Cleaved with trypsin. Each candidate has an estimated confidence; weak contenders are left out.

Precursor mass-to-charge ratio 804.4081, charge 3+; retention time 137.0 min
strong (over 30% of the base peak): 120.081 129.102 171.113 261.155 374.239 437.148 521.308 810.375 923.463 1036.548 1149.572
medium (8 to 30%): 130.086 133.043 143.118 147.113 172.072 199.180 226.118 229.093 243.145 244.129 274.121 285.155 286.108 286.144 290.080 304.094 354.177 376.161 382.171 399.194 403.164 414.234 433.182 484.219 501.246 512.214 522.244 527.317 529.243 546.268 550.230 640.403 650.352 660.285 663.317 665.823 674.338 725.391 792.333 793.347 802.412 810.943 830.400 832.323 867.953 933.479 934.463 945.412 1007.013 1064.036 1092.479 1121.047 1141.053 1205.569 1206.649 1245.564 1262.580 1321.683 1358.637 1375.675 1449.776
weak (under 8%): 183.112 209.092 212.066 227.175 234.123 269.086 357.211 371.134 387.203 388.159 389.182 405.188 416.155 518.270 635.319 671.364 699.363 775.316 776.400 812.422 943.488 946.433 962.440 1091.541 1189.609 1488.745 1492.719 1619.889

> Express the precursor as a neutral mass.
2410.202 Da, where the mass equals 3 times (m/z − 1.00728).

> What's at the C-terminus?
Lysine, symbol K.

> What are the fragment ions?
- 120.081: imm(F)
- 129.102: y1-H2O
- 130.086: y1-NH3
- 133.043: imm(C(cam))
- 143.118: a2
- 147.113: y1
- 171.113: b2
- 172.072: int. GN
- 199.180: int. II-CO
- 227.175: int. II
- 229.093: int. NN
- 243.145: y2-H2O
- 244.129: y2-NH3
- 261.155: y2
- 274.121: int. LC[Carbamidomethyl]
- 285.155: b3
- 290.080: int. C[Carbamidomethyl]E
- 304.094: int. MDG
- 357.211: y3-NH3
- 374.239: y3
- 376.161: int. NNF
- 382.171: b4-NH3
- 387.203: int. ILC[Carbamidomethyl]
- 399.194: b4
- 403.164: int. LC[Carbamidomethyl]E
- 414.234: int. DGLK
- 433.182: int. GNNF
- 437.148: int. C[Carbamidomethyl]EF
- 518.270: a5
- 521.308: y4
- 529.243: b5-NH3
- 546.268: b5
- 550.230: int. LC[Carbamidomethyl]EF
- 650.352: y5
- 660.285: b6-NH3
- 725.391: y12 2+
- 775.316: b7-NH3
- 792.333: b7
- 793.347: y6-NH3
- 810.375: y6
- 832.323: b8-NH3
- 867.953: y15 2+
- 923.463: y7
- 933.479: y16 2+
- 945.412: b9-NH3
- 962.440: b9
- 1007.013: y17 2+
- 1036.548: y8
- 1064.036: y18 2+
- 1121.047: y19 2+
- 1141.053: y20-NH3 2+
- 1149.572: y20 2+
- 1205.569: b11
- 1206.649: y10
- 1245.564: b12-NH3
- 1262.580: b12
- 1321.683: y11
- 1358.637: b13-NH3
- 1375.675: b13
- 1449.776: y12
- 1488.745: b14
- 1619.889: y14

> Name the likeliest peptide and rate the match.
1. IGNNFMDGLKDGIILC[Carbamidomethyl]EFINK (confident, 99%)

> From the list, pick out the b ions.
b2, b3, b4, b5, b7, b9, b11, b12, b13 and b14.

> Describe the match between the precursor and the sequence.
Error 0.0 ppm vs. calculated m/z 804.4081.

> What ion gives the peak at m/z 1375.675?
m/z 1375.675: b13, the first 13 residues (IGNNFMDGLKDGI), charge 1+.

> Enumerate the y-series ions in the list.
y1, y2, y3, y4, y5, y6, y7, y8, y10, y11, y12, y14, y15, y16, y17, y18, y19 and y20.